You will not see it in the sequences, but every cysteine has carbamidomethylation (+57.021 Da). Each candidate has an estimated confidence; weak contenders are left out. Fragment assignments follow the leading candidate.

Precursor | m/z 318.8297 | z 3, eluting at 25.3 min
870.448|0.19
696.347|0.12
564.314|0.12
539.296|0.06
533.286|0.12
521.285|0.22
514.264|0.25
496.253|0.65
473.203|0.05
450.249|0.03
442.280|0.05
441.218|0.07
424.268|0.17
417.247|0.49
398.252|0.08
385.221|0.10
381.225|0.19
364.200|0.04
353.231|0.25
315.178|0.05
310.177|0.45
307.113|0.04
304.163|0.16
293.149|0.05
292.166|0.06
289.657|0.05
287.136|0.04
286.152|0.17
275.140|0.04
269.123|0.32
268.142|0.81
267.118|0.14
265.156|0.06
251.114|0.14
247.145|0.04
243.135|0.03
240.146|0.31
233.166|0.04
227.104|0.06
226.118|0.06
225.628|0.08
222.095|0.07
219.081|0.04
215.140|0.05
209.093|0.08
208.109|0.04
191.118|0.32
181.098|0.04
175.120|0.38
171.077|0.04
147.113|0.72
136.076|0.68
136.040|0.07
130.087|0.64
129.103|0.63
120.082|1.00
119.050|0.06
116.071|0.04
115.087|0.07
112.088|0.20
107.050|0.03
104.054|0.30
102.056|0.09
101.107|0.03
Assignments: y1 +K 147.113; y2 +Y 310.177; y3 +M 441.218; b2 +ER 286.152; b4 +LD 514.264; y1-H2O 129.103; y1-NH3 130.087; y2-H2O 292.166; y2-NH3 293.149; b2-H2O 268.142; b2-NH3 269.123; b3-H2O 381.225; b3-H2O²⁺ 191.118; b4-H2O 496.253; a1 102.056; int(RLD) 385.221; K immonium 101.107; M immonium 104.054; R-NH3 immonium 112.088; Y immonium 136.076
Proposed sequence: ERLDMYK
Confidence in the match: confident, 99%
Competing matches: none close
Mods: none
Elemental formula: C41H67N11O13S
Precursor error: +3.4 ppm
Backbone bonds with an ion: 4 of 6
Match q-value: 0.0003
Protein match: 4-phosphoerythronate dehydrogenase (pdxB, A0A0B7GX89)

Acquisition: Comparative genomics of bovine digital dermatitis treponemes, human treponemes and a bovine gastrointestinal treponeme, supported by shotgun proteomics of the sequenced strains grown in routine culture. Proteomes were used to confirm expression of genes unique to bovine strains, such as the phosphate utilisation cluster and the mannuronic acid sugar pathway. Recorded for this sample: material: cell pellet. Digestion was done with trypsin. Mass spectrometer used: Q Exactive.